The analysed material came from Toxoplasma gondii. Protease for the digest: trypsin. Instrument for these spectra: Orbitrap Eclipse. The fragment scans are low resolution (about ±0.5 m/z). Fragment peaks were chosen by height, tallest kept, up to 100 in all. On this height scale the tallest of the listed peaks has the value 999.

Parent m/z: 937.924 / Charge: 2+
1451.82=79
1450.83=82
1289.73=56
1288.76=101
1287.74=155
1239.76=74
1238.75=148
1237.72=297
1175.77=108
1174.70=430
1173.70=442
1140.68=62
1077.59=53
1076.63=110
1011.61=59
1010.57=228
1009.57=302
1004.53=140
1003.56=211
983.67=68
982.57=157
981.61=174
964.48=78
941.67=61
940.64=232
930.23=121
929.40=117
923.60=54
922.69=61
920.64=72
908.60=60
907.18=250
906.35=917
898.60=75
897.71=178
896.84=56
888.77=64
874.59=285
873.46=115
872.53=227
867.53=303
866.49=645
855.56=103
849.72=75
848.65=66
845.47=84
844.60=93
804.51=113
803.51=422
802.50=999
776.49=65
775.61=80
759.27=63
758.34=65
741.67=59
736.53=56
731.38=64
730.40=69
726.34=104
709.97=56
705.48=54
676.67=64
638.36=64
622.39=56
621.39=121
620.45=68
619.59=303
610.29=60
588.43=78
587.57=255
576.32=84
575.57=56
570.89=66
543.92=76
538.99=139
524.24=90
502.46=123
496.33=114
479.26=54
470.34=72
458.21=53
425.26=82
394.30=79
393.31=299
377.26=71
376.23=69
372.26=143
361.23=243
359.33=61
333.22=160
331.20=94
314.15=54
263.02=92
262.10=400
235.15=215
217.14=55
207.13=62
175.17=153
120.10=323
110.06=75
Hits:
  GGFVYNPHHPNM[Oxidation]DFAR (prob. 99%)
Modified residues: oxidation on M12
Backbone bonds with an ion: 9 of 15
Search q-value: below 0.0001
Protein match: Inner membrane complex protein 24 (TGME49_258470, A0A125YLP9)
Position in protein: 187-202
Stretches of unproven order: G1-F3, P10-D13, F14-A15
Ion assignments: 866.49 = y_7; 262.10 = b_3; 120.10 = imm(F); 867.53 = y_7+i; 619.59 = y_10^2; 1009.57 = b_9; 393.31 = y_3; 1237.72 = y_10; 361.23 = b_4; 1010.57 = b_9+i; 872.53 = b_8; 1003.56 = y_8; 981.61 = a_9; 333.22 = a_4; 175.17 = y_1; 1238.75 = y_10+i; 1004.53 = y_8+i; 502.46 = y_8^2; 621.39 = b_6-NH3; 873.46 = b_8+i; 496.33 = a_5; 855.56 = b_8-NH3; 524.24 = b_5; 394.30 = y_3+i; 110.06 = imm(H); 376.23 = y_3-NH3; 570.89 = y_9^2; 1140.68 = y_9; 622.39 = b_6-NH3+i